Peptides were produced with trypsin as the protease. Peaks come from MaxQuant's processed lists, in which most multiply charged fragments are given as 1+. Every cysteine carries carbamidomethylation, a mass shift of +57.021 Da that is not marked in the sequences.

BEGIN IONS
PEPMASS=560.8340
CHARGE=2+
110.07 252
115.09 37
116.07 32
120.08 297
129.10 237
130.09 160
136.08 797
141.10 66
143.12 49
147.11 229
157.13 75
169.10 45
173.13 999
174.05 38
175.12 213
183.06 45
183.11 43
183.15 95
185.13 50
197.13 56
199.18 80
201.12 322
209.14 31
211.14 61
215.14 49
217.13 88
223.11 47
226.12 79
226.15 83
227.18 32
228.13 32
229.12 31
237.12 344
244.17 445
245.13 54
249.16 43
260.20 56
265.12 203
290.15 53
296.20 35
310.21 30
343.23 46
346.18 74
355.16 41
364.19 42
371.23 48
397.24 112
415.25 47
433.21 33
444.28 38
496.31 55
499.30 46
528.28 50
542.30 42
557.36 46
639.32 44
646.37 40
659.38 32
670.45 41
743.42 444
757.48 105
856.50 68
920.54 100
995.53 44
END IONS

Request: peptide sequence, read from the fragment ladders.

Precursor m/z 560.8340 at 2+ works out to 1119.653 Da neutral mass.

y ladder (C-terminus first), start = water + proton (19.018):
y1 147.11: +128.09 = K
y2 244.17: +97.06 = P
y3 343.23: +99.06 = V
y4 444.28: +101.05 = T
y5 557.36: +113.08 = L/I
y6 670.45: +113.09 = L/I
y7 757.48: +87.03 = S
y8 920.54: +163.06 = Y
Gap between the last y ion and the whole peptide (MH+): 200.12 = a gap that could be L/I + S, or T + V

Here is the b series, read from the N-terminus and starting from a proton (1.007):
b2 201.12: +200.11 = a gap that could be L/I + S, or T + V
b3 364.19: +163.07 = Y

The steps fix [200.11]YSLLTVPK, where a mass stands for residues that they leave open. L stands for leucine or isoleucine, which have the same mass.

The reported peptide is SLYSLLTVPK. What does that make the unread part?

- SL: calculated 200.116, observed 200.11
Total: 1119.654 Da calculated, 1119.653 Da from the precursor.

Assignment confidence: 0.99
Fragment ions: 129.10 [y1-H2O], 130.09 [y1-NH3], 136.08 [immonium Y], 147.11 [y1], 173.13 [a2], 183.11 [b2-H2O], 197.13 [int VP], 199.18 [int LL-CO], 201.12 [b2], 215.14 [int LT], 226.15 [y2-H2O], 227.18 [int LL], 244.17 [y2], 343.23 [y3], 346.18 [b3-H2O], 364.19 [b3], 415.25 [int SLLT], 433.21 [b4-H2O], 444.28 [y4], 557.36 [y5], 659.38 [b6-H2O], 670.45 [y6], 757.48 [y7], 920.54 [y8]